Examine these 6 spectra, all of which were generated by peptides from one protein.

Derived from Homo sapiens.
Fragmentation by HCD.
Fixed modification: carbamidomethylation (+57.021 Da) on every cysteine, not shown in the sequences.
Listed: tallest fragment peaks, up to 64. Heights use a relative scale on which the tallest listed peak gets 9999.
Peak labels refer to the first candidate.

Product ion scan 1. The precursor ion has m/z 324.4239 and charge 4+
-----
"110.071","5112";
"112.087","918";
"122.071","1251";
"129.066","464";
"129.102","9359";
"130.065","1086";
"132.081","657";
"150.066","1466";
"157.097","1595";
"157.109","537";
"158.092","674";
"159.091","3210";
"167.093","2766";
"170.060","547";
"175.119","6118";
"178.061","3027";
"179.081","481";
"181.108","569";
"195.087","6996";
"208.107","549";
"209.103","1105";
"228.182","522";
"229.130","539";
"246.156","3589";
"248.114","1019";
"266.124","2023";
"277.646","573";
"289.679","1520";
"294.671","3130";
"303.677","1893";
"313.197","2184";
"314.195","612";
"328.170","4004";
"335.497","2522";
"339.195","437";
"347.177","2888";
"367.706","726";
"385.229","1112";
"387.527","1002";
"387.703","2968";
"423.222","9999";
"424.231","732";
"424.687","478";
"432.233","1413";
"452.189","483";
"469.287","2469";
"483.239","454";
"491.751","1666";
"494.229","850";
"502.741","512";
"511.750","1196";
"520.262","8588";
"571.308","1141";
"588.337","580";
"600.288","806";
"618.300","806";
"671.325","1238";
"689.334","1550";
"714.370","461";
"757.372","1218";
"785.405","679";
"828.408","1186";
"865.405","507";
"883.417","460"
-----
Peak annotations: 175.119 (y1 +R) | 246.156 (y2 +A) | 432.233 (y3 +W) | 618.300 (y5 +GE) | 689.334 (y6 +A) | 883.417 (y8 +GH) | 491.751 (y9 2+ +V) | 328.170 (y9 3+) | 520.262 (y10 2+ +G) | 347.177 (y10 3+) | 313.197 (b3 +RVG) | 469.287 (b5 +VG) | 303.677 (b6 2+ +H) | 339.195 (b7 2+ +A) | 367.706 (b8 2+ +G) | 157.109 (y1-H2O) | 158.092 (y1-NH3) | 229.130 (y2-NH3) | 208.107 (y3-NH3 2+) | 600.288 (y5-H2O) | 671.325 (y6-H2O) | 865.405 (y8-H2O) | 588.337 (b6-H2O) | 294.671 (b6-H2O 2+) | 423.222 (b9-H2O 2+) | 228.182 (a2) | 129.066 (int. AG) | 129.102 (int. VG-CO) | 157.097 (int. VG) | 167.093 (int. GH-CO) | 181.108 (int. HA-CO) | 195.087 (int. GH) | 209.103 (int. HA) | 266.124 (int. GHA) | 110.071 (Imm-H) | 112.087 (Imm-R-NH3) | 159.091 (Imm-W)
Peptide call: RVGVGHAGEWAR (0.99)

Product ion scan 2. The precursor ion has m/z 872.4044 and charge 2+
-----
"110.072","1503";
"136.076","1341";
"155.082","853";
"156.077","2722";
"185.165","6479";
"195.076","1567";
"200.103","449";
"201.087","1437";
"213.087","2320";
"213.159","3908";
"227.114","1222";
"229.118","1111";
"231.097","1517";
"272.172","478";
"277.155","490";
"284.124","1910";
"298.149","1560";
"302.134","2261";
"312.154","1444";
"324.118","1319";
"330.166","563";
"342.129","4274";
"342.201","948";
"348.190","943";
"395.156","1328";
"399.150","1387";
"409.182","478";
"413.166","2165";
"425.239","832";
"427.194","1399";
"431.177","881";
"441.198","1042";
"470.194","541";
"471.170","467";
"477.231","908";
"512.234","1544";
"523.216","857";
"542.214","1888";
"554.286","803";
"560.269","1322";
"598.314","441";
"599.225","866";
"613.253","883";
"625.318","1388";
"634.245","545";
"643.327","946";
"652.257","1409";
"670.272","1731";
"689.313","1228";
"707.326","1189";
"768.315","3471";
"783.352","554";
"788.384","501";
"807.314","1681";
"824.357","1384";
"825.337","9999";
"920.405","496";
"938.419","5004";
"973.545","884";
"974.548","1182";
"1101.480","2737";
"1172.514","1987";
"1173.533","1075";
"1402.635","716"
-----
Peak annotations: 156.077 (y1 +H) | 227.114 (y2 +A) | 298.149 (y3 +A) | 427.194 (y4 +E) | 542.214 (y5 +D) | 768.315 (y7 +PE) | 825.337 (y8 +G) | 413.166 (y8 2+) | 938.419 (y9 +L) | 1101.480 (y10 +Y) | 1172.514 (y11 +A) | 213.159 (b2 +IV) | 342.201 (b3 +E) | 643.327 (b6 +TEA) | 409.182 (y4-H2O) | 807.314 (y8-H2O) | 920.405 (y9-H2O) | 425.239 (b4-H2O) | 554.286 (b5-H2O) | 625.318 (b6-H2O) | 788.384 (b7-H2O) | 185.165 (a2) | 155.082 (int. GP) | 201.087 (int. EA) | 213.087 (int. ET-H2O) | 229.118 (int. VE) | 231.097 (int. ET) | 277.155 (int. YL) | 284.124 (int. GPE) | 302.134 (int. TEA) | 312.154 (int. VET-H2O) | 324.118 (int. PED-H2O) | 330.166 (int. VET) | 342.129 (int. PED) | 348.190 (int. AYL) | 399.150 (int. GPED) | 431.177 (int. ETEA) | 471.170 (int. PEDE) | 477.231 (int. EAYL) | 110.072 (Imm-H) | 136.076 (Imm-Y)
Peptide call: IVETEAYLGPEDEAAH (0.99)

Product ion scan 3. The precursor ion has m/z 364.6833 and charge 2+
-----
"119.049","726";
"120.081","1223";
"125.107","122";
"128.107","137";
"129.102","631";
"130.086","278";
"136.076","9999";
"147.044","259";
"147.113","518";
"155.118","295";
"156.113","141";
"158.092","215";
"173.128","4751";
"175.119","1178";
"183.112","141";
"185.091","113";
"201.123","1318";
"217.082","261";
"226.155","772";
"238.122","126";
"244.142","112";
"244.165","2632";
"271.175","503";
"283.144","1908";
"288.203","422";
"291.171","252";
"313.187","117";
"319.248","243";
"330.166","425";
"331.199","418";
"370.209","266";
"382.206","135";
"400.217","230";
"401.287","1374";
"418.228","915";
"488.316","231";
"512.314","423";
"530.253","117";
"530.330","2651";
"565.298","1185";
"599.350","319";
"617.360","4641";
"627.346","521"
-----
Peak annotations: 147.113 (y1 +K) | 244.165 (y2 +P) | 331.199 (y3 +S) | 418.228 (y4 +S) | 565.298 (y5 +F) | 129.102 (y1-H2O) | 130.086 (y1-NH3) | 226.155 (y2-H2O) | 313.187 (y3-H2O) | 400.217 (y4-H2O) | 283.144 (a2) | 185.091 (int. SP) | 120.081 (Imm-F) | 136.076 (Imm-Y)
Peptide call: YFSSPK (0.99)

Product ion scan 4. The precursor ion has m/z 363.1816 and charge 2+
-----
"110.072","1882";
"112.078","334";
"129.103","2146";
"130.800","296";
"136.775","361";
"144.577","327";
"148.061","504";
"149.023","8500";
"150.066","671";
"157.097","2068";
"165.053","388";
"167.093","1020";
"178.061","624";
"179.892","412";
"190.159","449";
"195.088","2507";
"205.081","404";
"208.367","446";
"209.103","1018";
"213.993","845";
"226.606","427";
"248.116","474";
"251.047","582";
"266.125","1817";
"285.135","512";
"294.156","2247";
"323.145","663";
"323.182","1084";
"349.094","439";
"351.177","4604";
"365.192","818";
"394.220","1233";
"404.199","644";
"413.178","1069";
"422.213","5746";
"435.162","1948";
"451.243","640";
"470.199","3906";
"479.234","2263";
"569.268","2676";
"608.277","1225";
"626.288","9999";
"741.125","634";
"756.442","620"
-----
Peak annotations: 148.061 (y1 +E) | 205.081 (y2 +G) | 413.178 (y4 +HA) | 470.199 (y5 +G) | 569.268 (y6 +V) | 285.135 (y6 2+) | 626.288 (y7 +G) | 157.097 (b2 +VG) | 608.277 (y7-H2O) | 129.103 (a2) | 266.125 (int. GHA) | 294.156 (int. VGH) | 323.145 (int. GHAG) | 351.177 (int. GVGH) | 365.192 (int. VGHA) | 110.072 (Imm-H)
Peptide call: VGVGHAGE (0.99)

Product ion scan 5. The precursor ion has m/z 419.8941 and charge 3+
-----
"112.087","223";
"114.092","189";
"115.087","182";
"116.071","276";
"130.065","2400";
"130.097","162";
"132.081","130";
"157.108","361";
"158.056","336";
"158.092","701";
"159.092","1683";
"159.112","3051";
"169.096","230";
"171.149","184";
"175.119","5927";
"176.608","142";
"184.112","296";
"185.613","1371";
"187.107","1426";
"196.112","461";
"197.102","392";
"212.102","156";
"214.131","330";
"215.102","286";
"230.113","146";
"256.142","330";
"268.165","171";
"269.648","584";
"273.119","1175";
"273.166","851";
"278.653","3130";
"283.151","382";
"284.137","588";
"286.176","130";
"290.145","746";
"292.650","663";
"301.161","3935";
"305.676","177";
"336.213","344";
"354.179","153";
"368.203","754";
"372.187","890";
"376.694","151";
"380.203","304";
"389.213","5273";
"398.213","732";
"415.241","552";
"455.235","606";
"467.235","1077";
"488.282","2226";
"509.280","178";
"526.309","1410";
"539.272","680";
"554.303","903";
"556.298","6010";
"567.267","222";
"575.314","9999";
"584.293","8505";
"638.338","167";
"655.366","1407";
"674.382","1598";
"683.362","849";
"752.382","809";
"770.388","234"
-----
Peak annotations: 175.119 (y1 +R) | 290.145 (y2 +D) | 389.213 (y3 +V) | 488.282 (y4 +V) | 575.314 (y5 +S) | 674.382 (y6 +V) | 214.131 (b2 +RG) | 301.161 (b3 +S) | 398.213 (b4 +P) | 584.293 (b5 +W) | 292.650 (b5 2+) | 683.362 (b6 +V) | 770.388 (b7 +S) | 157.108 (y1-H2O) | 158.092 (y1-NH3) | 273.119 (y2-NH3) | 372.187 (y3-NH3) | 197.102 (b2-NH3) | 283.151 (b3-H2O) | 284.137 (b3-NH3) | 380.203 (b4-H2O) | 567.267 (b5-NH3) | 752.382 (b7-H2O) | 376.694 (b7-H2O 2+) | 273.166 (a3) | 556.298 (a5) | 655.366 (a6) | 159.112 (int. VS-CO) | 169.096 (int. VS-H2O) | 187.107 (int. VS) | 215.102 (int. VD) | 268.165 (int. VSV-H2O) | 286.176 (int. VSV) | 112.087 (Imm-R-NH3) | 159.092 (Imm-W)
Peptide call: RGSPWVSVVDR (0.99)

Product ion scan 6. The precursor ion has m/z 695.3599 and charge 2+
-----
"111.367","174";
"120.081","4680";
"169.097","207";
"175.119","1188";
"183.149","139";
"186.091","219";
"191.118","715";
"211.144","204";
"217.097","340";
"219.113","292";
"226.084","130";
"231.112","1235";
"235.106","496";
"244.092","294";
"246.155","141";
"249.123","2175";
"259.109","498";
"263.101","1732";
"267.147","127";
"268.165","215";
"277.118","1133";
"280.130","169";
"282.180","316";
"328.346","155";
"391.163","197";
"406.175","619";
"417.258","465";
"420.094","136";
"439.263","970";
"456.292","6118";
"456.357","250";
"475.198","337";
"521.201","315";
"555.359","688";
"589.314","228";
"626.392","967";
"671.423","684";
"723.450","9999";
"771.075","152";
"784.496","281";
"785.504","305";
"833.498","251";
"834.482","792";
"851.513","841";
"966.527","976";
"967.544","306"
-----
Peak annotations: 175.119 (y1 +R) | 246.155 (y2 +A) | 456.292 (y4 +PL) | 555.359 (y5 +V) | 626.392 (y6 +A) | 723.450 (y7 +P) | 851.513 (y8 +Q) | 966.527 (y9 +D) | 277.118 (b2 +EF) | 439.263 (y4-NH3) | 834.482 (y8-NH3) | 259.109 (b2-H2O) | 406.175 (b3-H2O) | 521.201 (b4-H2O) | 249.123 (a2) | 169.097 (int. PA) | 183.149 (int. PL-CO) | 211.144 (int. PL) | 235.106 (int. FD-CO) | 244.092 (int. DQ) | 263.101 (int. FD) | 268.165 (int. PAV) | 282.180 (int. PLA) | 391.163 (int. FDQ) | 120.081 (Imm-F)
Peptide call: EFFDQPAVPLAR (0.99)

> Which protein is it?
DNA-3-methyladenine glycosylase (MPG, P29372).

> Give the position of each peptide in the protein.
YFSSPK (75-80), EFFDQPAVPLAR (89-100), IVETEAYLGPEDEAAH (121-136), RVGVGHAGEWAR (261-272), VGVGHAGE (262-269), RGSPWVSVVDR (280-290).

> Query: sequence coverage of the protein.
19%, that is 57 of 298 residues.